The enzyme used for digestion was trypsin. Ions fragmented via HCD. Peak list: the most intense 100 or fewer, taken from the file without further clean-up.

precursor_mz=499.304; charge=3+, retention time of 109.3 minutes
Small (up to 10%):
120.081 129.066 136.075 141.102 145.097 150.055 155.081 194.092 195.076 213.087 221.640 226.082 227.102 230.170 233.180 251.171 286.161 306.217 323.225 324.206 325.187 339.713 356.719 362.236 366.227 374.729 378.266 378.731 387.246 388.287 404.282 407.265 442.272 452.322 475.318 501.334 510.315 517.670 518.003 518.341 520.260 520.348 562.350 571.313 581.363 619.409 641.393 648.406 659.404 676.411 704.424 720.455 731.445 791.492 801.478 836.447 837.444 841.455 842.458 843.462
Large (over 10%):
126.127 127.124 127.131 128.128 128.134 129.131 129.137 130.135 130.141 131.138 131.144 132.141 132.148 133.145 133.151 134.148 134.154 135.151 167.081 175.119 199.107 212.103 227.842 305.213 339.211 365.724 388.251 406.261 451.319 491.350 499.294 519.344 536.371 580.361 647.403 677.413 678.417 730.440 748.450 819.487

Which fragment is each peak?
451.319: y1, 580.361: y2, 677.413: y3, 339.211: y3++, 374.729: y4++, 406.261: b1, 519.344: b2, 647.403: b3, 748.450: b4, 819.487: b5, 562.350: y2-H2O, 659.404: y3-H2O, 365.724: y4-H2O++, 501.334: b2-H2O, 730.440: b4-H2O, 801.478: b5-H2O, 378.266: a1, 491.350: a2, 619.409: a3, 720.455: a4, 791.492: a5, 199.107: internal PE-CO, 227.102: internal PE, 305.213: cleaved tag, 126.127: reporter ion, 127.124: reporter ion, 127.131: reporter ion, 128.128: reporter ion, 128.134: reporter ion, 129.131: reporter ion, 129.137: reporter ion, 130.135: reporter ion, 130.141: reporter ion, 131.138: reporter ion, 131.144: reporter ion, 132.141: reporter ion, 132.148: reporter ion, 133.145: reporter ion, 133.151: reporter ion, 134.148: reporter ion, 134.154: reporter ion, 135.151: reporter ion, 306.217: cleaved tag isotope, 339.713: y3++ isotope, 366.227: y4-H2O++ isotope, 407.265: b1 isotope, 452.322: y1 isotope, 520.348: b2 isotope, 581.363: y2 isotope, 648.406: b3 isotope, 678.417: y3 isotope, 731.445: b4-H2O isotope

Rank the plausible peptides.
[TMTpro]-TLQTAPEK[TMTpro] [confident]

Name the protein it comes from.
Nucleolar complex protein 3 homolog (NOC3L, Q8WTT2), residues 140 to 147.

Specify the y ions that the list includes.
y1, y2, y3 and y4.

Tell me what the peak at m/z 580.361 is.
m/z 580.361 is y2: the last 2 residues (EK), charge 1+.

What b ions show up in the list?
b1, b2, b3, b4 and b5.